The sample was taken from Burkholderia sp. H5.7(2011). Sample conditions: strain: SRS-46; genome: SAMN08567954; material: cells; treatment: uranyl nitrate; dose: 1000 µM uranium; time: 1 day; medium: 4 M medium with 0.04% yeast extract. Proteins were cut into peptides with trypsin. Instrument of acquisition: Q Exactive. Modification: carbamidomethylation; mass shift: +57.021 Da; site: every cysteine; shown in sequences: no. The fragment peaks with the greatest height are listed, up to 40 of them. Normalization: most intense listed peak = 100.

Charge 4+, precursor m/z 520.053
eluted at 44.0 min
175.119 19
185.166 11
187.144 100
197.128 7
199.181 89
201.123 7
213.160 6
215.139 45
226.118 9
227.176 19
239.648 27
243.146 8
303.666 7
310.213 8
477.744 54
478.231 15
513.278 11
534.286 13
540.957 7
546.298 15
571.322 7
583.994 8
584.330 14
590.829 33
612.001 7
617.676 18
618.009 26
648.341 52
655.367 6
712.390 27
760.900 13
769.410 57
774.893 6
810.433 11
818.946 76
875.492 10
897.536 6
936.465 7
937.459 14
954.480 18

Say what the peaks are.
175.119 = y1, 185.166 = int(IV-CO), 187.144 = int(IT-CO), 197.128 = int(IT-H2O), 199.181 = a2, 213.160 = int(IV), 215.139 = int(IT), 227.176 = b2, 239.648 = y3++, 243.146 = int(NK), 310.213 = b3-H2O, 477.744 = y7++, 513.278 = y12+++, 534.286 = y8++, 546.298 = y13+++, 583.994 = y14+++, 584.330 = y14+++ 13C, 590.829 = y9++, 617.676 = y15+++, 618.009 = y15+++ 13C, 648.341 = y10++, 655.367 = y16+++, 712.390 = y11++, 760.900 = y12-NH3++, 769.410 = y12++, 810.433 = y13-NH3++, 818.946 = y13++, 875.492 = y14++, 897.536 = b8, 936.465 = y7-H2O, 937.459 = y7-NH3, 954.480 = y7

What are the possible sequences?
  IITIVNKDILPYTDFRR 0.99

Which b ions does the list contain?
b2 and b8.

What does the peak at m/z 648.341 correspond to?
The ion observed at m/z 648.341 is y10++. It represents the last 10 residues (DILPYTDFRR), charge 2+.

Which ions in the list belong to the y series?
y1, y3, y7, y8, y9, y10, y11, y12, y13, y14, y15 and y16.

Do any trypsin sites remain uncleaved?
2 missed, following K7 and R16.